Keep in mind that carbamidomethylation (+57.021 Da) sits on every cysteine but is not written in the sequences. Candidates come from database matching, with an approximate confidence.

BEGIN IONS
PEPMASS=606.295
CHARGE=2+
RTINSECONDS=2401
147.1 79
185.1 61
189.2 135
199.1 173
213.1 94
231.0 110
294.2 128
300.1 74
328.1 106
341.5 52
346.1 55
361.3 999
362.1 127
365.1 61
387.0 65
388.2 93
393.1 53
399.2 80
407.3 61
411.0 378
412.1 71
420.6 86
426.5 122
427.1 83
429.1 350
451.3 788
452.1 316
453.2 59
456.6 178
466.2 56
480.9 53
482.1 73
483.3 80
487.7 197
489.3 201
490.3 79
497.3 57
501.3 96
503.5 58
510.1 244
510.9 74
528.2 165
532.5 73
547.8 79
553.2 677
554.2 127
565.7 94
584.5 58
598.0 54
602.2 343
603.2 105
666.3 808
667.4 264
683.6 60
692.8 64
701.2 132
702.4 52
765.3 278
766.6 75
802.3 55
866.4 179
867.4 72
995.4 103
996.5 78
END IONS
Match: ESETVITSAM(+15.99)K, probability 99%
Calculated mass: 1210.5751 Da
Bonds covered: 8 of 10
Protein: Basic membrane protein (HMPREF0389_01008, D6GQN3)
Protein's organism: Filifactor alocis
Residues the ladder does not order: E1-S2, T7-S8
Identified fragments:
  147.1 y(1)
  189.2 a(2)
  199.1 b(2)-H2O
  294.2 y(2)
  328.1 b(3)-H2O
  346.1 b(3)
  365.1 y(3)
  429.1 b(4)-H2O
  489.3 y(9)-H2O^2
  528.2 b(5)-H2O
  553.2 y(5)
  554.2 y(5)+i
  666.3 y(6)
  667.4 y(6)+i
  765.3 y(7)
  866.4 y(8)
  867.4 y(8)+i
  995.4 y(9)
  996.5 y(9)+i

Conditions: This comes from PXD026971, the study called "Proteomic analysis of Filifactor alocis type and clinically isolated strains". The sample was obtained from Filifactor alocis. Digestion of the proteins employed trypsin. Acquisition details: instrument Orbitrap Fusion, fragmentation HCD. Fragment tolerance: 0.5 m/z.